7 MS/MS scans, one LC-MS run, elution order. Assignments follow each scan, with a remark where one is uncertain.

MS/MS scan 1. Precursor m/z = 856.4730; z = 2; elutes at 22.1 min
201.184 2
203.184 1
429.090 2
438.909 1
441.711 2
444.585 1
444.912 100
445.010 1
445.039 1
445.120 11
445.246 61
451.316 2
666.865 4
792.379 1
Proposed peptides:
* (+304.21)-SNGDNVVVGDK(+304.21) (prob. 60%)
* another sequence or form (prob. 40%)
Assignments: 451.32 y1, 792.38 b5

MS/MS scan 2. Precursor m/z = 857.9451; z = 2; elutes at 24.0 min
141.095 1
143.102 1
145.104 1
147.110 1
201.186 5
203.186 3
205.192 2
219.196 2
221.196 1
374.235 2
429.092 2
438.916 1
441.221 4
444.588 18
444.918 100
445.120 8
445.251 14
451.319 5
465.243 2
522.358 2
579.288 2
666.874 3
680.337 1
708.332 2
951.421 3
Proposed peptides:
* (+304.21)-C(+57.02)NEAGDIEAK(+304.21) (prob. 90%)
Formula: C57[13C]14H119N19[15N]2O25S
Assignments: 451.32 y1, 465.24 b1, 522.36 y2, 579.29 b2, 680.34 a3, 708.33 b3, 951.42 b6

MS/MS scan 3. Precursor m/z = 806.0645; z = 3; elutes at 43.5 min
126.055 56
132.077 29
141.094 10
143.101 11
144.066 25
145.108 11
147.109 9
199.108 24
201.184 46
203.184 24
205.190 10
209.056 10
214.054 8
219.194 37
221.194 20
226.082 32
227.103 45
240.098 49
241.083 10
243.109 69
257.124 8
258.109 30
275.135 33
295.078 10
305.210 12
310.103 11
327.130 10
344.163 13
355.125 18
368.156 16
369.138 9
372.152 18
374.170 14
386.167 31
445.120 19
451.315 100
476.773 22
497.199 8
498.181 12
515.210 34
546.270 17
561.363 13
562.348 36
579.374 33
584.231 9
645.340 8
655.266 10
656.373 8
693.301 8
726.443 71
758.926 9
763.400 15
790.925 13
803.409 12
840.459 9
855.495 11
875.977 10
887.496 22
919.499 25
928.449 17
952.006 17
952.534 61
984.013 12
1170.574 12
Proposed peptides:
* (+42.01)-TNQESAVRLEM(+15.99)M(+15.99)PEFQK(+304.21) (prob. 99%)
Formula: C95[13C]7H166N27[15N]O35S2
Source protein: 5'-nucleotidase (Nt5c3a, A6K122)
Assignments: 144.07 b1, 199.11 int. PE-CO, 227.10 int. PE, 240.10 b2-H2O, 241.08 b2-NH3, 243.11 int. NQ, 258.11 b2, 295.08 int. M(+15.99)M(+15.99), 305.21 whole tag, 368.16 b3-H2O, 369.14 b3-NH3, 372.15 int. NQE, 374.17 int. PEF, 386.17 b3, 451.32 y1, 476.77 y5^2+, 497.20 b4-H2O, 498.18 b4-NH3, 515.21 b4, 546.27 int. RLEM(+15.99), 561.36 y2-H2O, 562.35 y2-NH3, 579.37 y2, 584.23 b5-H2O, 655.27 b6-H2O, 726.44 y3, 855.50 y4, 928.45 b8, 952.53 y5, 1170.57 b10

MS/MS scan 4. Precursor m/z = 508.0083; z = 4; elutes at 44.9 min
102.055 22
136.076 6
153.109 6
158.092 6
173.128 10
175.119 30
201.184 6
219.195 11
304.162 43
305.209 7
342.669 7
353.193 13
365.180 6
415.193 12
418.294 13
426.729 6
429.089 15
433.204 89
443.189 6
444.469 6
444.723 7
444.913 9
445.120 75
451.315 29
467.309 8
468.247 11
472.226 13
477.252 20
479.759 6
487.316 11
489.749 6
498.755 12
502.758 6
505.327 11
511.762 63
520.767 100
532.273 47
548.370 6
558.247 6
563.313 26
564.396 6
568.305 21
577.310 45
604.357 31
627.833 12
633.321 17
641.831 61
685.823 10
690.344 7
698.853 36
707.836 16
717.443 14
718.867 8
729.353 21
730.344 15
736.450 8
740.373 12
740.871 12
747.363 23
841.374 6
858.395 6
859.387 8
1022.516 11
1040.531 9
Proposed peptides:
* (+304.21)-ERDFTSLENTVEER (prob. 99%)
Formula: C78[13C]7H137N24[15N]O32
Source protein: Cytoskeleton-associated protein 4 (Ckap4, D3ZH41)
Assignments: 102.06 E immonium, 158.09 y1-NH3, 175.12 y1, 304.16 y2, 305.21 whole tag, 353.19 b3^2+, 365.18 y6-H2O^2+, 415.19 y3-H2O, 426.73 b4^2+, 433.20 y3, 468.25 b5-H2O^2+, 477.25 b5^2+, 511.76 b6-H2O^2+, 520.77 b6^2+, 532.27 y4, 568.31 b7-H2O^2+, 577.31 b7^2+, 633.32 y5, 641.83 b8^2+, 690.34 b9-NH3^2+, 698.85 b9^2+, 729.35 y6-H2O, 730.34 y6-H2O M+1, 740.37 b10-H2O^2+, 740.87 b10-NH3^2+, 747.36 y6, 858.40 y7-H2O, 859.39 y7-NH3, 1022.52 b6-H2O, 1040.53 b6

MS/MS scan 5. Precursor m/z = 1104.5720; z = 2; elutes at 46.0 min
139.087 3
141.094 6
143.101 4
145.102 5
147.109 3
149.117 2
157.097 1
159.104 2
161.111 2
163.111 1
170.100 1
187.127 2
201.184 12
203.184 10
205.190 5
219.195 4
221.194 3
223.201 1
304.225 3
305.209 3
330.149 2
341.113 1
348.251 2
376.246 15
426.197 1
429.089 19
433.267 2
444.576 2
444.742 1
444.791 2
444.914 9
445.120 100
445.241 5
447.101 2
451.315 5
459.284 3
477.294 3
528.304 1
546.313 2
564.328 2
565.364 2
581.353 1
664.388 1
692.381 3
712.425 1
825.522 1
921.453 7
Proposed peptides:
* (+304.21)-ATSQGGDLM(+15.99)SDLFNK(+304.21) (prob. 99%)
Formula: C80[13C]14H154N24[15N]2O32S
Assignments: 305.21 whole tag, 348.25 a1, 376.25 b1, 451.32 y1, 459.28 b2-H2O, 477.29 b2, 546.31 b3-H2O, 564.33 b3, 565.36 y2, 664.39 a4, 692.38 b4, 712.43 y3, 825.52 y4, 921.45 b7

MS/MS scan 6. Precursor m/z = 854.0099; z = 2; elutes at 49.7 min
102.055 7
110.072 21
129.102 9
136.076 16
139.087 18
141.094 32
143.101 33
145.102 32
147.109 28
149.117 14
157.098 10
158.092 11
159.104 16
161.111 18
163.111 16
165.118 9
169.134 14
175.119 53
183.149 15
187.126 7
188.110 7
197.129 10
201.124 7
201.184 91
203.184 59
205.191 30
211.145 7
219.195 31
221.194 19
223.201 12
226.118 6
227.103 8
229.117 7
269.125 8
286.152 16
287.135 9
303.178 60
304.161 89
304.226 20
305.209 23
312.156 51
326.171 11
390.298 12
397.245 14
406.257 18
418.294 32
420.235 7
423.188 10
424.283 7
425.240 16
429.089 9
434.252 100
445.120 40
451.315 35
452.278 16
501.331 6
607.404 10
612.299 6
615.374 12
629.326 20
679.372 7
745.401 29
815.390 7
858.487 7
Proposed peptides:
* (+304.21)-EPVDIIEGVK(+304.21) (prob. 90%)
Formula: C63[13C]14H131N17[15N]2O23
Assignments: 102.06 E immonium, 305.21 whole tag, 406.26 a1, 434.25 b1, 451.32 y1, 607.40 y3, 745.40 b4, 858.49 b5

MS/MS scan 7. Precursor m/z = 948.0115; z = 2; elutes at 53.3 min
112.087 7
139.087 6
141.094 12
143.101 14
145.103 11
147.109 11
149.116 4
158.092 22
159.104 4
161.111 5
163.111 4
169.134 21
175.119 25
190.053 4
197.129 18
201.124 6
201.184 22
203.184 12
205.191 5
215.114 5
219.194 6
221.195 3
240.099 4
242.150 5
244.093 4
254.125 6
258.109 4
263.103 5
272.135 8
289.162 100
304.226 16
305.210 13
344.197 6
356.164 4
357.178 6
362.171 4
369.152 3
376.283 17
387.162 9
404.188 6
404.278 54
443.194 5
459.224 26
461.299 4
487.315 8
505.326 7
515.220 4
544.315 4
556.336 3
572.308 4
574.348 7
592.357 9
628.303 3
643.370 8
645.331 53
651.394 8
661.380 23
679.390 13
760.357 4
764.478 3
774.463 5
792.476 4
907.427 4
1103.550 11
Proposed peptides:
* (+304.21)-VTSSIPVFDLQDGGR (prob. 99%)
Formula: C76[13C]7H135N22[15N]O27
Source protein: Pogo transposable element derived with ZNF domain (Pogz, A0ABK0LDR4)
Assignments: 112.09 R-NH3 immonium, 158.09 y1-NH3, 169.13 int. PV-CO, 175.12 y1, 197.13 int. PV, 201.12 int. SI, 215.11 y2-NH3, 242.15 int. LQ, 244.09 int. QD, 263.10 int. FD, 272.14 y3-NH3, 289.16 y3, 305.21 whole tag, 344.20 int. PVF, 357.18 int. DLQ, 362.17 int. VFD, 376.28 a1, 387.16 y4-NH3, 404.19 y4, 404.28 b1, 459.22 int. PVFD, 487.32 b2-H2O, 505.33 b2, 515.22 y5-NH3, 572.31 int. PVFDL, 574.35 b3-H2O, 592.36 b3, 628.30 y6-NH3, 645.33 y6, 651.39 a4, 661.38 b4-H2O, 679.39 b4, 760.36 y7, 764.48 a5, 774.46 b5-H2O, 792.48 b5, 907.43 y8, 1103.55 y10

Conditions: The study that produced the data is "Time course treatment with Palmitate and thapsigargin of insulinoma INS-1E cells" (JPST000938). Species sampled: Rattus rattus. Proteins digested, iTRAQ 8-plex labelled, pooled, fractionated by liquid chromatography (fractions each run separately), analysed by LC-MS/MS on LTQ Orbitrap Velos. Conditions of this sample: material: INS-1E insulinoma cells; strain: INS-1E. The protease here was trypsin. Instrument: LTQ Orbitrap Velos; fragmentation: HCD.